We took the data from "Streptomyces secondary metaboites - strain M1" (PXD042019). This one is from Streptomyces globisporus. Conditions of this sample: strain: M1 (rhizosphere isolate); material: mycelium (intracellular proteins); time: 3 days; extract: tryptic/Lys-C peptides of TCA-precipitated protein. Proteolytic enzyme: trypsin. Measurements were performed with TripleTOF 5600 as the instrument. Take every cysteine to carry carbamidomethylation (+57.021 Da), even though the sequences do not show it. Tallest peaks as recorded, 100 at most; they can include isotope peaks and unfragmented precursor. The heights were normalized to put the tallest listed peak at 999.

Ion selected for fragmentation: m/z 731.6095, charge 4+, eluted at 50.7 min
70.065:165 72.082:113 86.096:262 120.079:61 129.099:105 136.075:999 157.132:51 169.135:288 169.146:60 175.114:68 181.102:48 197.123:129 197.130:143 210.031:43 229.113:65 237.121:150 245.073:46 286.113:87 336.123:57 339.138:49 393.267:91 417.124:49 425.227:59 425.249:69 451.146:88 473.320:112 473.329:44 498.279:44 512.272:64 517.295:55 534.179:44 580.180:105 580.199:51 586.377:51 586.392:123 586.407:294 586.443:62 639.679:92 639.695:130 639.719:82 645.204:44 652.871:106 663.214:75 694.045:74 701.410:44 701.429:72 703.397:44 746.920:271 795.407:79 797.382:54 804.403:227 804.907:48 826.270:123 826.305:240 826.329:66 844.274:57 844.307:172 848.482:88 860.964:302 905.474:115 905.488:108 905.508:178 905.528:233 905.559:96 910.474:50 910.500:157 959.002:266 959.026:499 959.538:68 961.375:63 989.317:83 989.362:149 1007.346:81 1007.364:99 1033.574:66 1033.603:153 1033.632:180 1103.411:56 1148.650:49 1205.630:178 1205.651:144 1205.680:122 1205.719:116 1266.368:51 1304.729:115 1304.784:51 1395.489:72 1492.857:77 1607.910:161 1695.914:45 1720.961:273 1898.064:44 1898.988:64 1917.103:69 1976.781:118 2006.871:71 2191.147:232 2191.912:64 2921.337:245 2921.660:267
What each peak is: immonium P = 70.065, immonium V = 72.082, immonium L/I = 86.096, immonium F = 120.079, immonium Y = 136.075, internal-PV-CO = 169.135, internal-PV = 197.130, b3 = 336.123, internal-GDDE = 417.124, b4 = 451.146, y4 = 473.320, y14+++ = 498.279, internal-PVIDS = 512.272, b5 = 580.180, y5 = 586.407, y18+++ = 639.679, y12++ = 652.871, y19+++ = 694.045, y6 = 701.429, y13++ = 703.397, y14++ = 746.920, y15-H2O++ = 795.407, b7-H2O = 826.305, b7 = 844.307, y7 = 848.482, y16++ = 860.964, y8 = 905.528, y17++ = 910.500, y18++ = 959.026, b8-H2O = 989.362, b8 = 1007.364, y9 = 1033.603, y10 = 1148.650, y11 = 1205.651, y12 = 1304.729
Interpretation: YGDDEYTYPVIDSTVGDKGFDIGKLR (confidence 99%)
Mass error: +5.7 ppm
Backbone bonds with an ion: 18 of 25
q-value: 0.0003